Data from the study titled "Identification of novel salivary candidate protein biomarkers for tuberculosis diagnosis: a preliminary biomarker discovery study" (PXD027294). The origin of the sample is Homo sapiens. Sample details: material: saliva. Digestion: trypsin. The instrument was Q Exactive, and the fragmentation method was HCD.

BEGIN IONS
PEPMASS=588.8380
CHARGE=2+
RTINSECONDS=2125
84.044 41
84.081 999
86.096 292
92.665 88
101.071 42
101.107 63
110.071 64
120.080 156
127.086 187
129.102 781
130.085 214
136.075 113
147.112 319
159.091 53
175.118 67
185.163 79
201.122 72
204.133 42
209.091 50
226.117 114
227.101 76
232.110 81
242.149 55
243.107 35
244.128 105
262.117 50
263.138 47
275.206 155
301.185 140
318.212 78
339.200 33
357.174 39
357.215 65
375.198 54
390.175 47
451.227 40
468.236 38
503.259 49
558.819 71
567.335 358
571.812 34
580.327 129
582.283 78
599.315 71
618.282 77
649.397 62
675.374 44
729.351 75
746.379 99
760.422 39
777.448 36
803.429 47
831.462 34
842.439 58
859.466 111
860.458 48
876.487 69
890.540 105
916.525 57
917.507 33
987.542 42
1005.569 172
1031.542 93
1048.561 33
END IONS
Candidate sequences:
#1 KDLQNFLK[Carbamyl]K (fairly high, 90%)
Modified residues: carbamylation on K8
Precursor mass error: -4.1 ppm
Cleavages seen: 7 of 8
Species: Homo sapiens
Neutral mass: 1175.661 Da
What each peak is:
  84.044 immonium Q-NH3
  84.081 immonium K-NH3
  86.096 immonium L/I
  101.071 immonium Q
  101.107 a1
  120.080 immonium F
  129.102 y1-H2O
  130.085 y1-NH3
  147.112 y1
  226.117 b2-H2O
  227.101 b2-NH3
  244.128 b2
  301.185 y2-NH3
  318.212 y2
  339.200 b3-H2O
  357.174 internal DLQ
  357.215 b3
  375.198 internal NFL
  390.175 internal QNF
  468.236 b4-NH3
  503.259 internal LQNF
  580.327 precursor-NH3++
  582.283 b5-NH3
  599.315 b5
  675.374 y5-NH3
  729.351 b6-NH3
  746.379 b6
  803.429 y6-NH3
  831.462 a7
  842.439 b7-NH3
  859.466 b7
  916.525 y7-NH3
  1031.542 y8-NH3
  1048.561 y8